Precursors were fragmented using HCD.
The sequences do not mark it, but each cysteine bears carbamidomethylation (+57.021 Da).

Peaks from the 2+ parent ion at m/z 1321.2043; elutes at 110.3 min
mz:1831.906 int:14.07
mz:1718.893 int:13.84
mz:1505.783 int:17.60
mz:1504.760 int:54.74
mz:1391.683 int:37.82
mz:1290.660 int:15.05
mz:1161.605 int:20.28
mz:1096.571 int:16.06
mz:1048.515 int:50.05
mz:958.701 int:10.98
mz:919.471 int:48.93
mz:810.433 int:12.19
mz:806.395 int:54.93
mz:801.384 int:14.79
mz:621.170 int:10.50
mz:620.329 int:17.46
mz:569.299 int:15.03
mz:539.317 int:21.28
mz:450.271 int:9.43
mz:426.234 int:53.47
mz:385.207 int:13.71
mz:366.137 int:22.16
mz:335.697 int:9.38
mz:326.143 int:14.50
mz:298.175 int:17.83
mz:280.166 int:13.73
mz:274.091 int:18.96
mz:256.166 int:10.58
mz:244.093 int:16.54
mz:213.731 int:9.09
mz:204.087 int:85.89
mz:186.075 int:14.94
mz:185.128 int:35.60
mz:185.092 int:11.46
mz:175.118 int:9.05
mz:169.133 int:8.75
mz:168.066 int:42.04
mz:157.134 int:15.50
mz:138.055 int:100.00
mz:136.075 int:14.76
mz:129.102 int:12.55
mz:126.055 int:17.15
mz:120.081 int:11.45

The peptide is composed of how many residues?
Peptide length = 25 residues.

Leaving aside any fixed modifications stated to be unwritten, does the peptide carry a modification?
No reportable modification.

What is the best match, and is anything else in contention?
  LGVDPSLQIDVLTELELGESTTGVR (confidence 0.99)

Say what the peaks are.
ion	m/z
y1	175.12
internal PSL-18	280.17
internal PSL	298.18
b4	385.21
internal PSLQ	426.23
internal PSLQI	539.32
b6	569.30
y6	620.33
y8	806.40
b8	810.43
y9	919.47
y10	1048.52
y11	1161.61
y12	1290.66
y13	1391.68
y14	1504.76
y16	1718.89

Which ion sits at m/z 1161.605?
Ion: y11. m/z: 1161.605. Corresponds to the last 11 residues (LELGESTTGVR), charge 1+.